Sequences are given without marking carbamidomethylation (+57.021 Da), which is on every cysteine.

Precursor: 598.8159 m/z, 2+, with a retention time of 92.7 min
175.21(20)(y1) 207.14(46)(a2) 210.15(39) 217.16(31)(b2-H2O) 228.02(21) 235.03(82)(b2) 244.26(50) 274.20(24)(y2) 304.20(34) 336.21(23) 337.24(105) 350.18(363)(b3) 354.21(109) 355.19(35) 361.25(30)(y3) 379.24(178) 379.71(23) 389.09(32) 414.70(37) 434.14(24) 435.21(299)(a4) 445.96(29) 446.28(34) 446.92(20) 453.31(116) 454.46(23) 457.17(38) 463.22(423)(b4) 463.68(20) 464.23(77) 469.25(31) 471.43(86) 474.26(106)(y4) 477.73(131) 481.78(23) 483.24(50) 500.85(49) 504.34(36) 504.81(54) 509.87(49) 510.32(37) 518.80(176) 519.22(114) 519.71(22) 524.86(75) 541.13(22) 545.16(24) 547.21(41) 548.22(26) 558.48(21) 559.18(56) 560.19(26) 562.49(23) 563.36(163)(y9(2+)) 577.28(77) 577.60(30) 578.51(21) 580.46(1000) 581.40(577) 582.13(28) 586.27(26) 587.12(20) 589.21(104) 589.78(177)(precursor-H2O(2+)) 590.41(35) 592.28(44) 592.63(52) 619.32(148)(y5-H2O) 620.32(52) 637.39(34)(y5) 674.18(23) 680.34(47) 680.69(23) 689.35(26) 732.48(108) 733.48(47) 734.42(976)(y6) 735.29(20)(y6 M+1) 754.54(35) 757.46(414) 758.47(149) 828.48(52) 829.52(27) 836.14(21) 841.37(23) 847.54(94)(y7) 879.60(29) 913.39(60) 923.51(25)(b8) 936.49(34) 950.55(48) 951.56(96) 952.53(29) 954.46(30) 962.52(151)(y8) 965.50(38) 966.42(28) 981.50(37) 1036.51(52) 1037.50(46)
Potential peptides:
1. AYDIPYLSVR [99%]
Mods: none | Calculated mass: 1195.6237 Da | Precursor mass error: -5.4 ppm | Bond coverage: 9 of 9 | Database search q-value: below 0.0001 | Protein match: adenosylhomocysteine nucleosidase (AB1Y20_003143, A0AB34JDG5) | Residues: 196-205 | Taxon: Prymnesium parvum | Observed mass: 1195.617 Da

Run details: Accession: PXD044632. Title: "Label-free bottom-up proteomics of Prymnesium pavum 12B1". The sample was obtained from Prymnesium parvum. Recorded for this sample: strain: 12B1; material: lyophilized cell pellet; extract: tryptic peptides (urea/SDS lysate). enzyme=trypsin. The fragmentation method was CID, and the measurements were made on Orbitrap Fusion. Fragment tolerance: 0.5 m/z.